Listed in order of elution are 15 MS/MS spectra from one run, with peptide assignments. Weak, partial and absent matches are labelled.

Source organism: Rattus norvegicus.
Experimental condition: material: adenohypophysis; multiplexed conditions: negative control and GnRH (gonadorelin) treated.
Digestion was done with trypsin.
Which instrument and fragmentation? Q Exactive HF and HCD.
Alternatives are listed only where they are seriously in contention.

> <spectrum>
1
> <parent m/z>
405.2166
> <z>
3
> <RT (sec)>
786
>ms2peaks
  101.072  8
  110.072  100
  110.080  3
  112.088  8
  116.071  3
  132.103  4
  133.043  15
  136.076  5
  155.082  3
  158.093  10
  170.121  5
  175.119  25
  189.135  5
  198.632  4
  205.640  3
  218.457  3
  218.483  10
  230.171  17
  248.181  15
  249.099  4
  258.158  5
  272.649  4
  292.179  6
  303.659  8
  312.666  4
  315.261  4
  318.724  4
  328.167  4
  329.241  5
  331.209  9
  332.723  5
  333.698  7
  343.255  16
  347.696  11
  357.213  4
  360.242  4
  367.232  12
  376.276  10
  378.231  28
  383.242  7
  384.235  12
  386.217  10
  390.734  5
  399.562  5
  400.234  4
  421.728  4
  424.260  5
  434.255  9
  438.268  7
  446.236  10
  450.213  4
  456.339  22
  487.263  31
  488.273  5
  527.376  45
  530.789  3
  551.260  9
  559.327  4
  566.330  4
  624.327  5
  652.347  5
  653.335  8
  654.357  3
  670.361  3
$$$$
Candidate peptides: {"[TMT6plex]-HC[Carbamidomethyl]QLDVGR": 0.98}
Chemical formula: C47[13C]4H85N16[15N]O15S
Measured neutral mass: 1212.628 Da
What each peak is: 101.072 (imm. Q) | 110.072 (imm. H) | 112.088 (imm. R-NH3) | 133.043 (imm. C(cam)) | 158.093 (y1-NH3) | 175.119 (y1) | 230.171 (intact tag) | 328.167 (b3++) | 331.209 (y3) | 367.232 (b1) | 446.236 (y4) | 559.327 (y5) | 670.361 (y6-NH3)

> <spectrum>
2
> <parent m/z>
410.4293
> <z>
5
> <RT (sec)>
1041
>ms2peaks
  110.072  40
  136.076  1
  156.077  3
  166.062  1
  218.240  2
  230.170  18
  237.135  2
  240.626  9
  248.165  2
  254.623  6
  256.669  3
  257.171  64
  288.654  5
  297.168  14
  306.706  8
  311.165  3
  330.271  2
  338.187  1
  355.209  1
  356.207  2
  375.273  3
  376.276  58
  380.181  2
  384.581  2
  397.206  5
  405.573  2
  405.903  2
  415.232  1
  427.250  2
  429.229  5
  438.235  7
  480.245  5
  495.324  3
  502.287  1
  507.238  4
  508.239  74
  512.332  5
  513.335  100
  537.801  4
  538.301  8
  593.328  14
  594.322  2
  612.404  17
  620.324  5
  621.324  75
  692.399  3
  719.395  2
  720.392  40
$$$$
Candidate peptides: {"[TMT6plex]-IHDGQHGGIYVEHK[TMT6plex]": 0.45, "[TMT6plex]-IHDGQHGGIYVHEK[TMT6plex]": 0.15}
Measured neutral mass: 2047.110 Da
What each peak is, taking the likeliest candidate: 110.072 (imm. H) | 136.076 (imm. Y) | 230.170 (intact tag) | 257.171 (y2++) | 376.276 (y1) | 495.324 (y2-H2O) | 513.335 (y2) | 537.801 (y7++)

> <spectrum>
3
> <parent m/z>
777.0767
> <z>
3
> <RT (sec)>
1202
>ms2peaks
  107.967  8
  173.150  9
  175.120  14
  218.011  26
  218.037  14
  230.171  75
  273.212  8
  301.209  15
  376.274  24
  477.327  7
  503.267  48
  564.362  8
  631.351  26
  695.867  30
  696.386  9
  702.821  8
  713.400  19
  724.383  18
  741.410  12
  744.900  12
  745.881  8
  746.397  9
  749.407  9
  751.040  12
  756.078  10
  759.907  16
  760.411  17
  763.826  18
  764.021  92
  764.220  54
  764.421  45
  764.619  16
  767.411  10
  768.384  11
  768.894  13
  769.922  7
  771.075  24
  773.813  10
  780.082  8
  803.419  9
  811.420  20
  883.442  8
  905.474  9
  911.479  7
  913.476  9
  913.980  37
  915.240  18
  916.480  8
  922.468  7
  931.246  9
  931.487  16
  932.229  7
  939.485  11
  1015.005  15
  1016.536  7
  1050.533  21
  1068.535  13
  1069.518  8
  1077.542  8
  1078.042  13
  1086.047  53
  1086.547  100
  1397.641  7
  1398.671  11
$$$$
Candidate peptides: {"[TMT6plex]-ASDQC[Carbamidomethyl]LK[TMT6plex]EQSC[Carbamidomethyl]STK[TMT6plex]": 0.99}
Chemical formula: C87[13C]12H168N23[15N]3O33S2
Measured neutral mass: 2328.208 Da
What each peak is: 230.171 (intact tag) | 273.212 (a1) | 301.209 (b1) | 376.274 (y1) | 477.327 (y2) | 503.267 (b3) | 564.362 (y3) | 631.351 (b7++) | 695.867 (b8++) | 713.400 (y8++) | 724.383 (y4) | 759.907 (b9++) | 760.411 (b9++ 13C) | 769.922 (y9++) | 771.075 (parent-H2O+++) | 803.419 (b10++) | 811.420 (y5) | 883.442 (b11++) | 905.474 (y11-NH3++) | 913.980 (y11++) | 922.468 (y6-NH3) | 939.485 (y6) | 1015.005 (y13++) | 1068.535 (y7)

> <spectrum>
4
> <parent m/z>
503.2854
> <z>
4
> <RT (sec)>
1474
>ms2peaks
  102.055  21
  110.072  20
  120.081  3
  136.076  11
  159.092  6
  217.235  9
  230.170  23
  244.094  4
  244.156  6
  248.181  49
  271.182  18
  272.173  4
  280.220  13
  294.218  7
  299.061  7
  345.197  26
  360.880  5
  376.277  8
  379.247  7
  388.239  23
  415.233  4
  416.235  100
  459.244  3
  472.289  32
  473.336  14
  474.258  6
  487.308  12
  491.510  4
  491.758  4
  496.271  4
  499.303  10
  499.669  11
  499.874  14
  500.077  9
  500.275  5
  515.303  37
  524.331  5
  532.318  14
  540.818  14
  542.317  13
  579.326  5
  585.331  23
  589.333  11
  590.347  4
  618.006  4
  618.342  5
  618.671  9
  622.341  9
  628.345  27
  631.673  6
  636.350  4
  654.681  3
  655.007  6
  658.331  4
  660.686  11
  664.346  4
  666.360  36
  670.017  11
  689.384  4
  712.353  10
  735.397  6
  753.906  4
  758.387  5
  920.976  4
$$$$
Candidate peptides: {"[TMT6plex]-K[TMT6plex]PTYDNYELRPR": 0.90}
Chemical formula: C85[13C]8H146N22[15N]2O25
Measured neutral mass: 2009.112 Da
What each peak is: 102.055 (imm. E) | 136.076 (imm. Y) | 230.170 (intact tag) | 271.182 (y4++) | 272.173 (y2) | 294.218 (b1++) | 474.258 (y7++) | 524.331 (y4-NH3) | 532.318 (b5++) | 589.333 (b6++) | 712.353 (y11++) | 735.397 (b8++)

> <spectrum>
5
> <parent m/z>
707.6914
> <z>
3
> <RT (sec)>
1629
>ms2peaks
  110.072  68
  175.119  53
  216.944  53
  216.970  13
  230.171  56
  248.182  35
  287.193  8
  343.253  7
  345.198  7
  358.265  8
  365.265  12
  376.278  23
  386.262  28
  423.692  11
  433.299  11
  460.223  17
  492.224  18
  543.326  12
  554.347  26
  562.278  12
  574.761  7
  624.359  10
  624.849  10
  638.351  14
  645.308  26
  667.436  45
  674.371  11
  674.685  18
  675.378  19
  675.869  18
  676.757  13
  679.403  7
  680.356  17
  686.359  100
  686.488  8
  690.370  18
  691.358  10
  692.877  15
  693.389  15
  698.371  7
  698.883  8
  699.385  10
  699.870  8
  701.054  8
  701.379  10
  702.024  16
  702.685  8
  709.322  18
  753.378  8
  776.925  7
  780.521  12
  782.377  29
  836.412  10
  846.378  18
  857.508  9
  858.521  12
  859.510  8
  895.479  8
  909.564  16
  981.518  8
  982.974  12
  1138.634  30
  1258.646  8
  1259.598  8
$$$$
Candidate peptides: {"[TMT6plex]-GVPALIENDHHM[Oxidation]NC[Carbamidomethyl]IR": 0.99}
Chemical formula: C86[13C]4H146N27[15N]O27S2
Measured neutral mass: 2120.052 Da
What each peak is: 110.072 (imm. H) | 175.119 (y1) | 230.171 (intact tag) | 287.193 (b1) | 358.265 (a2) | 386.262 (b2) | 423.692 (y6++) | 460.223 (y7-CH4SO++) | 492.224 (y7++) | 554.347 (b4) | 562.278 (y4) | 638.351 (b10++) | 667.436 (b5) | 686.359 (parent-CH4SO+++) | 698.371 (b11-NH3++) | 702.024 (parent-NH3+++) | 780.521 (b6) | 782.377 (y6-CH4SO) | 846.378 (y6) | 909.564 (b7) | 1138.634 (b9)

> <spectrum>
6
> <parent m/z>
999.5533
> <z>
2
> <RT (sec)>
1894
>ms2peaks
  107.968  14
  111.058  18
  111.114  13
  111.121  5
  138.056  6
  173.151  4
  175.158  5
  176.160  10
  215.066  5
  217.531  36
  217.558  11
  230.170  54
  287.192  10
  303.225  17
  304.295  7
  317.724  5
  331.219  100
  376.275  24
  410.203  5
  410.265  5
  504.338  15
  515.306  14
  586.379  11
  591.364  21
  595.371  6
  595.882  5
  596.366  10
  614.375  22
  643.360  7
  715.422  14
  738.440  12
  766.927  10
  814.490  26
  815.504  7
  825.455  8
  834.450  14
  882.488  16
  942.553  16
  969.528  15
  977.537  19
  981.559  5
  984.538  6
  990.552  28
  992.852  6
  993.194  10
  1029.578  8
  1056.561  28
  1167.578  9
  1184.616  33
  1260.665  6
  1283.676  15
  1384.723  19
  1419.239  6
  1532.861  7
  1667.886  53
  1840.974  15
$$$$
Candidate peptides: {"[TMT6plex]-TPSVTVQSSGSFSQK[TMT6plex]": 0.99}
Chemical formula: C81[13C]8H146N20[15N]2O29
Measured neutral mass: 1997.092 Da
What each peak is: 230.170 (intact tag) | 303.225 (a1) | 331.219 (b1) | 376.275 (y1) | 410.265 (b2-H2O) | 504.338 (y2) | 515.306 (b3) | 586.379 (a4) | 591.364 (y3) | 596.366 (b4-H2O) | 614.375 (b4) | 715.422 (b5) | 738.440 (y4) | 814.490 (b6) | 825.455 (y5) | 834.450 (y14++) | 882.488 (y6) | 942.553 (b7) | 969.528 (y7) | 990.552 (parent-H2O++) | 1029.578 (b8) | 1056.561 (y8) | 1167.578 (y9-NH3) | 1184.616 (y9) | 1260.665 (b11) | 1283.676 (y10) | 1384.723 (y11) | 1667.886 (y14)

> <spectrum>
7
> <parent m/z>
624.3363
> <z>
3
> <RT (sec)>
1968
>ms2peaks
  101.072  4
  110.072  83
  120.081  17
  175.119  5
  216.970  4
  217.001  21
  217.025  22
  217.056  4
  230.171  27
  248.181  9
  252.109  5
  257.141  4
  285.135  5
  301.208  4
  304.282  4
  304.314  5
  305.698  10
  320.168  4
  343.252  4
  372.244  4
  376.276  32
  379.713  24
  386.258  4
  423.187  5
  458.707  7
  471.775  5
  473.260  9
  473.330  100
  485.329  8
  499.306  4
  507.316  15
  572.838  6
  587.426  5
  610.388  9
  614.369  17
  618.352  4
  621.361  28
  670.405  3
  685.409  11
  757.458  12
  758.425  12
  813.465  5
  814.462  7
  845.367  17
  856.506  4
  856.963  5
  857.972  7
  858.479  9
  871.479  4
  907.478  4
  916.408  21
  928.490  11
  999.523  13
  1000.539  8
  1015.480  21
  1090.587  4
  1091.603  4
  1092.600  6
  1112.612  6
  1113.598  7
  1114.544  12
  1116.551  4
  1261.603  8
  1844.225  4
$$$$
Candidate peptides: {"[TMT6plex]-ENPC[Carbamidomethyl]DAVVFHPK[TMT6plex]": 0.99}
Chemical formula: C78[13C]8H133N19[15N]2O23S
Measured neutral mass: 1869.987 Da
What each peak is: 110.072 (imm. H) | 120.081 (imm. F) | 230.171 (intact tag) | 257.141 (internal FH-CO) | 285.135 (internal FH) | 305.698 (y3++) | 376.276 (y1) | 473.260 (b2) | 473.330 (y2) | 610.388 (y3) | 757.458 (y4) | 845.367 (b5) | 916.408 (b6) | 1015.480 (b7) | 1114.544 (b8) | 1261.603 (b9)

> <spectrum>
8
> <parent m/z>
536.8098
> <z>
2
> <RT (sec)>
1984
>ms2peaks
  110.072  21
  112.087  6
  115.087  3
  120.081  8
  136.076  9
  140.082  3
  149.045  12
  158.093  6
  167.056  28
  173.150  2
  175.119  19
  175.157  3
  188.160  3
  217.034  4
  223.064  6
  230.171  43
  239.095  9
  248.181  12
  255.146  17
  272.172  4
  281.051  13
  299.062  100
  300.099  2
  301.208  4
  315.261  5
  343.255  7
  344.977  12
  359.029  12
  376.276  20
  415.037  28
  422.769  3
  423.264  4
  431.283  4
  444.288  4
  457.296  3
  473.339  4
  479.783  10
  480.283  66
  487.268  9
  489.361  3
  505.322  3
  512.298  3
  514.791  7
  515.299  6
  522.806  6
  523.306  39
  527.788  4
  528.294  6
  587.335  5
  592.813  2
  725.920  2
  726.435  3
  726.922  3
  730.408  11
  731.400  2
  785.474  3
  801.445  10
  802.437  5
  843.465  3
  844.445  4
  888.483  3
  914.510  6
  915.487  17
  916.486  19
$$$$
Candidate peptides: {"[TMT6plex]-LNWSAPR": 0.90}
Chemical formula: C46[13C]4H78N13[15N]O12
Measured neutral mass: 1071.605 Da
What each peak is: 112.087 (imm. R-NH3) | 158.093 (y1-NH3) | 175.119 (y1) | 230.171 (intact tag) | 255.146 (y2-NH3) | 272.172 (y2) | 315.261 (a1) | 343.255 (b1) | 457.296 (b2) | 528.294 (parent-NH3++) | 730.408 (b4) | 801.445 (b5)

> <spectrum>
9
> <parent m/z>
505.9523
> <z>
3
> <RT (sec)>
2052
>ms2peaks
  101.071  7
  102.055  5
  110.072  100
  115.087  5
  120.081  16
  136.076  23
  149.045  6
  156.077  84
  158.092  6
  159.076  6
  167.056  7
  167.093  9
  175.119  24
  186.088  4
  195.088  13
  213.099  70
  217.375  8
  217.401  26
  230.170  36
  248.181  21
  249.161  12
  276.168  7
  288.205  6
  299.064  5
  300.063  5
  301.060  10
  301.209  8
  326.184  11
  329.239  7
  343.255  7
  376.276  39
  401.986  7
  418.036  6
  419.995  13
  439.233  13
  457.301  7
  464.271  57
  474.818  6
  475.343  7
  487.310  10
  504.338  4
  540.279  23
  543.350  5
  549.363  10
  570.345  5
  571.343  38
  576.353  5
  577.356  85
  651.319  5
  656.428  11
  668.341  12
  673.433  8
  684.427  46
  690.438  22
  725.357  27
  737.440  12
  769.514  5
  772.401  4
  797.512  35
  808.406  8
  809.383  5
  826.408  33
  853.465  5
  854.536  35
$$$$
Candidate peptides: {"[TMT6plex]-AYIITGQTYTR": 0.99}
Chemical formula: C66[13C]4H111N16[15N]O20
Measured neutral mass: 1514.835 Da
What each peak is: 101.071 (imm. Q) | 136.076 (imm. Y) | 158.092 (y1-NH3) | 175.119 (y1) | 230.170 (intact tag) | 276.168 (y2) | 301.209 (b1) | 439.233 (y3) | 464.271 (b2) | 540.279 (y4) | 549.363 (a3) | 577.356 (b3) | 651.319 (y5-NH3) | 668.341 (y5) | 690.438 (b4) | 725.357 (y6) | 808.406 (y7-H2O) | 809.383 (y7-NH3) | 826.408 (y7)

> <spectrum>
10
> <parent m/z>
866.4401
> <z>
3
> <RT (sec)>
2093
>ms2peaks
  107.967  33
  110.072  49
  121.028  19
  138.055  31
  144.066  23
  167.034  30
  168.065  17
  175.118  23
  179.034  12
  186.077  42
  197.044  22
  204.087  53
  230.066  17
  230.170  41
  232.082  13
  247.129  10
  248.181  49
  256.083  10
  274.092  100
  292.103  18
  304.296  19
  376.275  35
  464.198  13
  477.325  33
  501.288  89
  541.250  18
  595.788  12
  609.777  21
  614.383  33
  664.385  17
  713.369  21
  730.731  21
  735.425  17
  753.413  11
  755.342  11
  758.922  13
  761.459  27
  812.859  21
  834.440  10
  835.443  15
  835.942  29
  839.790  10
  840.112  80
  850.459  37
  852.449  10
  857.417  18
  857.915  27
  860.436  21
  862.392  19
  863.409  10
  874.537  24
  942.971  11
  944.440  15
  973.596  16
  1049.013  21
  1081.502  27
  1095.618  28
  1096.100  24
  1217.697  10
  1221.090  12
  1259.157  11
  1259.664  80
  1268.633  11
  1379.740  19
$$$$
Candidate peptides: {"[TMT6plex]-GVDPDC[Carbamidomethyl]AHHYQDVLFHTK[TMT6plex]": 0.99}
Chemical formula: C110[13C]8H175N29[15N]2O33S
Measured neutral mass: 2596.298 Da
What each peak is: 110.072 (imm. H) | 230.170 (intact tag) | 376.275 (y1) | 477.325 (y2) | 501.288 (b3) | 541.250 (b8++) | 609.777 (b9++) | 614.383 (y3) | 713.369 (b5) | 755.342 (b11++) | 758.922 (y10++) | 761.459 (y4) | 812.859 (b12++) | 860.436 (parent-H2O+++) | 862.392 (b13++) | 874.537 (y5) | 942.971 (y13++) | 944.440 (b7) | 973.596 (y6) | 1049.013 (y15++) | 1081.502 (b8) | 1379.740 (y9)

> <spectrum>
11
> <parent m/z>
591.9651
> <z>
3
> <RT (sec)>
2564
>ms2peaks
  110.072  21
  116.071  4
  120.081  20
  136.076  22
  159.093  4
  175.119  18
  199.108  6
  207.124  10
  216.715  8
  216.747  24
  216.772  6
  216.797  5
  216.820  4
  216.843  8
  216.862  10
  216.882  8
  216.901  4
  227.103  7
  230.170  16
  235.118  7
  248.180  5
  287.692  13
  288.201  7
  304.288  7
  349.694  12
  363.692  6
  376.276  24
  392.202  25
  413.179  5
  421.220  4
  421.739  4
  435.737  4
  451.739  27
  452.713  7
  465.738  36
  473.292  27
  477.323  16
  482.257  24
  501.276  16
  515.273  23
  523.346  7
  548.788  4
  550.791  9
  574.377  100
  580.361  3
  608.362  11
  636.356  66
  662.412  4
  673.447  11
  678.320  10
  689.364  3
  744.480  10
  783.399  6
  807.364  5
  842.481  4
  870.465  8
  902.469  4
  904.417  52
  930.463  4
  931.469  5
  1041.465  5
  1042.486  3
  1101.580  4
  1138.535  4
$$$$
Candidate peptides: {"[TMT6plex]-SVGYPHPEWMWR": 0.99}
Chemical formula: C81[13C]4H117N20[15N]O19S
Measured neutral mass: 1772.873 Da
What each peak is: 110.072 (imm. H) | 136.076 (imm. Y) | 159.093 (imm. W) | 175.119 (y1) | 230.170 (intact tag) | 413.179 (internal PEW) | 435.737 (b6++) | 452.713 (y6++) | 473.292 (b3) | 548.788 (b8++) | 608.362 (a4) | 636.356 (b4) | 678.320 (y4) | 807.364 (y5) | 870.465 (b6) | 904.417 (y6) | 1041.465 (y7) | 1138.535 (y8)
Probably co-isolated: [TMT6plex]-DHPFGFVAVPTK[TMT6plex] [z=3] - 376.276 (y1) | 477.323 (y2) | 482.257 (b2) | 574.377 (y3) | 673.447 (y4) | 744.480 (y5) | 783.399 (b5) | 930.463 (b6)

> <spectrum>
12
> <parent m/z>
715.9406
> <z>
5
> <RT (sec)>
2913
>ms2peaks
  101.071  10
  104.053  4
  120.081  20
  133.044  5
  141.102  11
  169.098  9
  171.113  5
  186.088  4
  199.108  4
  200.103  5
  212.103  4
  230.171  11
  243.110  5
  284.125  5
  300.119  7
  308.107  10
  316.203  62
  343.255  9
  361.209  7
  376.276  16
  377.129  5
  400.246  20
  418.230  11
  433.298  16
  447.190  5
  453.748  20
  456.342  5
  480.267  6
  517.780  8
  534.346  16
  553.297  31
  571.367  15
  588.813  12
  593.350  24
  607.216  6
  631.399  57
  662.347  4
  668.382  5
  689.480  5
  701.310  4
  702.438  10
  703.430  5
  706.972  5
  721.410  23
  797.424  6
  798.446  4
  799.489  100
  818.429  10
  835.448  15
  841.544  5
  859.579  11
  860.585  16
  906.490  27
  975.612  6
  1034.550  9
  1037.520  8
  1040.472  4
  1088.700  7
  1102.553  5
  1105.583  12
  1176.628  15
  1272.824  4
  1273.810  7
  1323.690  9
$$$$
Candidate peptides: {"[TMT6plex]-LYQSAGGMPGGMPGGFPGGGAPPSGGASSGPTIEEVD": 0.60}
Measured neutral mass: 3574.667 Da
What each peak is: 101.071 (imm. Q) | 104.053 (imm. M) | 120.081 (imm. F) | 230.171 (intact tag) | 343.255 (b1) | 721.410 (b4) | 906.490 (b7) | 1037.520 (b8)
Probably co-isolated: [TMT6plex]-YSIQNAQAAFC[Carbamidomethyl]FSETIPAPTGK[TMT6plex] [z=4] - 376.276 (y1) | 433.298 (y2) | 480.267 (b2) | 534.346 (y3) | 593.350 (b3) | 631.399 (y4) | 702.438 (y5) | 799.489 (y6) | 835.448 (b5) | 1034.550 (b7) | 1105.583 (b8) | 1176.628 (b9) | 1323.690 (b10)

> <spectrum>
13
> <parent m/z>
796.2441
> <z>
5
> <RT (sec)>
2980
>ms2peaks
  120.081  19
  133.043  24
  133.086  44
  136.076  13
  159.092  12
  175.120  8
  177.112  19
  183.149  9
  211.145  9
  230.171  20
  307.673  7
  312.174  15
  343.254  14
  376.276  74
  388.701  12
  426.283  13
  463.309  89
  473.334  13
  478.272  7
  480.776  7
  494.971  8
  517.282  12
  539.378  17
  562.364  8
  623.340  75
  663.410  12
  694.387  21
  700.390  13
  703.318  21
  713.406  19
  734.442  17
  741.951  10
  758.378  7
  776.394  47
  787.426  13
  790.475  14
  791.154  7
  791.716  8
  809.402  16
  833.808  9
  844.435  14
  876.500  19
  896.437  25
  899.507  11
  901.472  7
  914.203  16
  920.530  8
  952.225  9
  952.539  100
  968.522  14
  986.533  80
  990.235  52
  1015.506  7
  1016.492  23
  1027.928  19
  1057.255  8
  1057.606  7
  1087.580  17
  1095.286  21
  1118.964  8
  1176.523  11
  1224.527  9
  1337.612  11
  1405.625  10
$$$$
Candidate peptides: {"[TMT6plex]-DTAPVLEGLK[TMT6plex]GEEITK[TMT6plex]EEIDILSDAC[Carbamidomethyl]SK[TMT6plex]": 0.99}
Chemical formula: C162[13C]16H298N36[15N]4O58S
Measured neutral mass: 3976.184 Da
What each peak is: 133.043 (imm. C(cam)) | 230.171 (intact tag) | 312.174 (y3++) | 376.276 (y1) | 463.309 (y2) | 517.282 (b3) | 623.340 (y3) | 694.387 (y4) | 713.406 (b5) | 741.951 (b10++) | 790.475 (b16+++) | 809.402 (y5) | 876.500 (b18+++) | 896.437 (y6) | 899.507 (b13++) | 914.203 (b19+++) | 952.539 (b20+++) | 990.235 (b21+++) | 1027.928 (b22+++) | 1095.286 (b24+++) | 1118.964 (b25+++)

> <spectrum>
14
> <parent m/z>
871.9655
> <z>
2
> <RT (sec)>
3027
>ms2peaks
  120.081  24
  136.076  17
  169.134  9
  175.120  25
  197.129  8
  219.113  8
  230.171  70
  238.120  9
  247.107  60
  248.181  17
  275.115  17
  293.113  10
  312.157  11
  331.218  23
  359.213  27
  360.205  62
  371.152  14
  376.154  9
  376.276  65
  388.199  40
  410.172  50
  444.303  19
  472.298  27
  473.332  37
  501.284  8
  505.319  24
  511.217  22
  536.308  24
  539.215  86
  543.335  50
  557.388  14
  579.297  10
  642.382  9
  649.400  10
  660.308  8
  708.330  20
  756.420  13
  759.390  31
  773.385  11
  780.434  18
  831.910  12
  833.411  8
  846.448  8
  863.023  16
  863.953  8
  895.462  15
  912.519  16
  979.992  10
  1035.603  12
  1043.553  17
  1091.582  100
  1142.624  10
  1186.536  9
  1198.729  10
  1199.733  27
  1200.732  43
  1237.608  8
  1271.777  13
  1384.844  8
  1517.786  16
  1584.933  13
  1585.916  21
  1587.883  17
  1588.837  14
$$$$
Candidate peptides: {"[TMT6plex]-TIISYIDEQFER": 0.90}
Chemical formula: C76[13C]4H124N17[15N]O25
Measured neutral mass: 1741.916 Da
What each peak is: 120.081 (imm. F) | 136.076 (imm. Y) | 175.120 (y1) | 230.171 (intact tag) | 331.218 (b1) | 444.303 (b2) | 557.388 (b3) | 579.297 (y4) | 708.330 (y5) | 1035.603 (b7) | 1186.536 (y9)

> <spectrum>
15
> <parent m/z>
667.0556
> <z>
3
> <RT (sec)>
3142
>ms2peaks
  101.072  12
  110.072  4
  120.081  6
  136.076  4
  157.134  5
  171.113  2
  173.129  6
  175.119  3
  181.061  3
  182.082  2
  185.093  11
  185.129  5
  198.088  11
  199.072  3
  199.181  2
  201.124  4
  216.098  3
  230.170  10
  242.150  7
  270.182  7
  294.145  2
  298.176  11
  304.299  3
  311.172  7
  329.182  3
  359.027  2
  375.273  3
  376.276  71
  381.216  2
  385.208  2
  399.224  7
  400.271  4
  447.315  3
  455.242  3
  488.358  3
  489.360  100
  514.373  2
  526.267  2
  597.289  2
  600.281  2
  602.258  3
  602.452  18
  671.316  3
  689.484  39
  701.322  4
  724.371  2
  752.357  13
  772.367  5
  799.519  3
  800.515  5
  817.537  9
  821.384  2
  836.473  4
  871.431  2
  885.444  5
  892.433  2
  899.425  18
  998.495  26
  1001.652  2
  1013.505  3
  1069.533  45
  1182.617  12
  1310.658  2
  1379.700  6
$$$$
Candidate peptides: {"[Acetyl]-AALTSEHFVALQSLLK[TMT6plex]": 0.99}
Chemical formula: C89[13C]4H152N21[15N]O26
Measured neutral mass: 1998.145 Da
What each peak is: 101.072 (imm. Q) | 110.072 (imm. H) | 120.081 (imm. F) | 157.134 (internal AL-CO) | 171.113 (internal VA) | 173.129 (internal SL-CO) | 185.093 (b2) | 185.129 (internal AL) | 198.088 (internal QS-H2O) | 201.124 (internal SL) | 216.098 (internal QS) | 230.170 (intact tag) | 242.150 (internal LQ) | 270.182 (a3) | 298.176 (b3) | 311.172 (internal LQS-H2O) | 329.182 (internal LQS) | 376.276 (y1) | 381.216 (b4-H2O) | 399.224 (b4) | 400.271 (y5-H2O++) | 455.242 (internal HFVA) | 489.360 (y2) | 526.267 (b10-H2O++) | 597.289 (b6-H2O) | 602.452 (y3) | 689.484 (y4) | 752.357 (b7) | 799.519 (y5-H2O) | 800.515 (y5-NH3) | 817.537 (y5) | 871.431 (a8) | 899.425 (b8) | 998.495 (b9) | 1001.652 (y7) | 1069.533 (b10) | 1182.617 (b11) | 1379.700 (b13-H2O)